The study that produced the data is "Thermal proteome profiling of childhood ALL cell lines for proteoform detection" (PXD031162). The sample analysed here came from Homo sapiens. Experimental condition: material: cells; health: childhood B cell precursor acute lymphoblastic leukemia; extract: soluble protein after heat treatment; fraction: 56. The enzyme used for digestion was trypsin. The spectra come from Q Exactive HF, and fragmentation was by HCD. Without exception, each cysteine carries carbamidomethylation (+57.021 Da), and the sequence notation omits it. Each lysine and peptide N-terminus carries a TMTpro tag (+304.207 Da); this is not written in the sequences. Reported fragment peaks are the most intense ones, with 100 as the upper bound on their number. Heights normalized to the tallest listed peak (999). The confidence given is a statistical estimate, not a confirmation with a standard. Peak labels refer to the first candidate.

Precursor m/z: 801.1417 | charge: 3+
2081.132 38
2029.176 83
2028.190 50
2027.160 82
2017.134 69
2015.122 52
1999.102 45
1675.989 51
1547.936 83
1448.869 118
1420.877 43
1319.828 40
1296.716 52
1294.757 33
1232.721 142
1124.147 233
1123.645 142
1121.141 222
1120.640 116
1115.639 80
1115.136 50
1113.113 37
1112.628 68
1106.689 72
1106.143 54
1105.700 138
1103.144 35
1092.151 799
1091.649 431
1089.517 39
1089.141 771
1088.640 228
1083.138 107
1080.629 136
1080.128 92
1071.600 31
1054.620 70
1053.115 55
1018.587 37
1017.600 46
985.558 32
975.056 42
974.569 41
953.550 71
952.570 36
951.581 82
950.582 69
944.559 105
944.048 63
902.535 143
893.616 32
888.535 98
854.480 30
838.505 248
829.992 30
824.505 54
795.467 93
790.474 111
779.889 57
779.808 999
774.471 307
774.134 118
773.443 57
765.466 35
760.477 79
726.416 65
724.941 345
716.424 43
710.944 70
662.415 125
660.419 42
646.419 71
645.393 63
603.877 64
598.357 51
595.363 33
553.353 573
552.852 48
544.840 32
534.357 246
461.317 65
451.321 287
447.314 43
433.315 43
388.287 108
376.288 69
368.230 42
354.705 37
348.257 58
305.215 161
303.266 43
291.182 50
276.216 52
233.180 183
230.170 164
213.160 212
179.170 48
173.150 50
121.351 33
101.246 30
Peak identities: cleaved tag 305.215, b2^2 447.314, y1 451.321, b1 461.317, y2-64 534.357, b4-17^2 544.840, b4^2 553.353, b5-17^2 595.363, y2 598.357, b5^2 603.877, internal KPD 645.393, b6^2 660.419, y3-64 662.415, b7-17^2 716.424, b7^2 724.941, y3 726.416, b8-18^2 765.466, b8^2 774.471, precursor-64^3 779.808, y4-64 790.474, precursor-17^3 795.467, b9-17^2 829.992, b9^2 838.505, y4 854.480, b2 893.616, b10^2 902.535, y5 953.550, y6-64 1018.587, b4 1105.700, y8-64 1232.721, y8 1296.716, b6 1319.828, a7 1420.877, b7 1448.869, b8 1547.936, b9 1675.989
ID: RKPDTIEVQQM[Oxidation]K, 99%
Mods: oxidation on M11
Elemental formula: C86[13C]21H184N22[15N]6O30S
Mass error: +2.2 ppm
Matched intensity: 43%
Cleavages seen: 10 of 11
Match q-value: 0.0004
Residues the ladder does not order: P3-D4